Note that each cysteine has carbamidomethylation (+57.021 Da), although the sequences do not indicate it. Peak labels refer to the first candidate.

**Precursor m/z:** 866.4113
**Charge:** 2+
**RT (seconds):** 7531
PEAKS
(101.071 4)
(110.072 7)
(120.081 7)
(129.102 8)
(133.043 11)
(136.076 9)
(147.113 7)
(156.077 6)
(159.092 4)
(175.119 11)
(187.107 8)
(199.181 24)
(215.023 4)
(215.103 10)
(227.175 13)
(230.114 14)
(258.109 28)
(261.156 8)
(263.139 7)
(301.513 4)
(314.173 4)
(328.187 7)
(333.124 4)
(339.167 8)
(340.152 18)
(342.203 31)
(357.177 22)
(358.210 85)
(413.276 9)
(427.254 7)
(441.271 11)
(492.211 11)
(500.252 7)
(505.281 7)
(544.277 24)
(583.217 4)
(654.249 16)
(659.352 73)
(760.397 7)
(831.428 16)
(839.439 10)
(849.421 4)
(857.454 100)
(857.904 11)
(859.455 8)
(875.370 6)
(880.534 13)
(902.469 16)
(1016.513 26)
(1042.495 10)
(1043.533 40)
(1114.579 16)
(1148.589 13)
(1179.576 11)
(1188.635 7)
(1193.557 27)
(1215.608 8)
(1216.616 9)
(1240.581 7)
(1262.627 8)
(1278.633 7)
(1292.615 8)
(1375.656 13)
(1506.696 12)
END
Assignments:
101.07  a_1
120.08  immonium F
129.10  y_1-H2O
133.04  immonium C(cam)
147.11  y_1
159.09  immonium W
187.11  y_2-NH3
230.11  a_2
258.11  b_2
261.16  y_3
333.12  internal CTA
339.17  b_3-H2O
340.15  b_3-NH3
357.18  b_3
358.21  y_4
500.25  internal PTPGF
505.28  y_5
659.35  y_7
760.40  y_8
839.44  y_9-H2O
857.45  y_9
857.90  precursor-NH3++
875.37  b_7
1043.53  y_10
1114.58  y_11
1215.61  y_12
1216.62  y_12 isotope
1375.66  y_13
Best match: QEVCTAWPTPGFPGGK 99%
Molecular formula: C78H114N20O23S | Calculated mass: 1730.8086 Da | Explained intensity: 57% | Bonds covered: 12 of 15 | Measured neutral mass: 1730.808 Da | Residues the ladder does not order: Q1-E2, P10-G11

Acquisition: Sample details: organism: Gallus gallus; fraction: high-pH fraction 7. Digestion: trypsin. Which instrument and fragmentation? Q Exactive and HCD.